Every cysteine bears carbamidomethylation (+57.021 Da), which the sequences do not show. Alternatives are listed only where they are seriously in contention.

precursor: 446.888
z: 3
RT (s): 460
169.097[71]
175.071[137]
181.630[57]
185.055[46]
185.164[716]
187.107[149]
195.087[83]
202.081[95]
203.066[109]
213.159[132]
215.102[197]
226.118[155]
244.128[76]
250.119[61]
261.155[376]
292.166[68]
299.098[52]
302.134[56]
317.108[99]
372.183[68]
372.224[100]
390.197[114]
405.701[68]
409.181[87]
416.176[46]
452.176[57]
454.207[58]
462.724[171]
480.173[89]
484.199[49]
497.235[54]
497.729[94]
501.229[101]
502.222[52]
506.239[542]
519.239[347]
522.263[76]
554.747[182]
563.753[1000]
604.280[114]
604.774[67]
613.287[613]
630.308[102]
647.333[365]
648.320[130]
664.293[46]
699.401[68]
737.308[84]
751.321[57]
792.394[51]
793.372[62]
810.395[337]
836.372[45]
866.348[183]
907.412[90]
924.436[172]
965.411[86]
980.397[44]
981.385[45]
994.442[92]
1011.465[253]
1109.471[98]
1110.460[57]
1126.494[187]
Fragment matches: 261.155 -> y2 +NK, 390.197 -> y3 +E, 519.239 -> y4 +E, 647.333 -> y5 +K, 810.395 -> y6 +Y, 405.701 -> y6^2, 924.436 -> y7 +N, 462.724 -> y7^2, 1011.465 -> y8 +S, 506.239 -> y8^2, 1126.494 -> y9 +D, 563.753 -> y9^2, 613.287 -> y10^2 +V, 213.159 -> b2 +IV, 244.128 -> y2-NH3, 372.183 -> y3-H2O, 501.229 -> y4-H2O, 630.308 -> y5-NH3, 792.394 -> y6-H2O, 793.372 -> y6-NH3, 907.412 -> y7-NH3, 454.207 -> y7-NH3^2, 994.442 -> y8-NH3, 497.235 -> y8-H2O^2, 497.729 -> y8-NH3^2, 1109.471 -> y9-NH3, 554.747 -> y9-H2O^2, 604.280 -> y10-H2O^2, 604.774 -> y10-NH3^2, 185.164 -> a2, 175.071 -> internal DS-CO, 185.055 -> internal DS-H2O, 187.107 -> internal VD-CO, 202.081 -> internal SN, 203.066 -> internal DS, 215.102 -> internal VD, 292.166 -> internal YK, 299.098 -> internal DSN-H2O, 302.134 -> internal VDS, 317.108 -> internal DSN, 416.176 -> internal VDSN, 480.173 -> internal DSNY
ID: IVDSNYKEENK
Confidence: 0.99
Theoretical neutral mass: 1337.6463 Da
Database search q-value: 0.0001
Protein match: Protein SSO1 (SSO1, P32867)
Residues: 131-141
Precursor neutral mass: 1337.642 Da
Apparently also in the isolation window: GHDVIPQK (2+), giving 195.087 -> b2, 372.224 -> y3, 409.181 -> b4, 522.263 -> b5, 699.401 -> y6

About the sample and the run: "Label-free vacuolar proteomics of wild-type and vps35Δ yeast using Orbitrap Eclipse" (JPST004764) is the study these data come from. The sample derives from Saccharomyces cerevisiae. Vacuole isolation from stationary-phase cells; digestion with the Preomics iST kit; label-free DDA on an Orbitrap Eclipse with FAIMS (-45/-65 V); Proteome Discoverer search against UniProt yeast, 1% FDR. The sample: strain: BY4741; material: isolated vacuoles; genotype: vps35 deletion; time: stationary phase. Proteins were subjected to digestion with trypsin. The instrument in this experiment was Orbitrap Eclipse; ions were fragmented by HCD.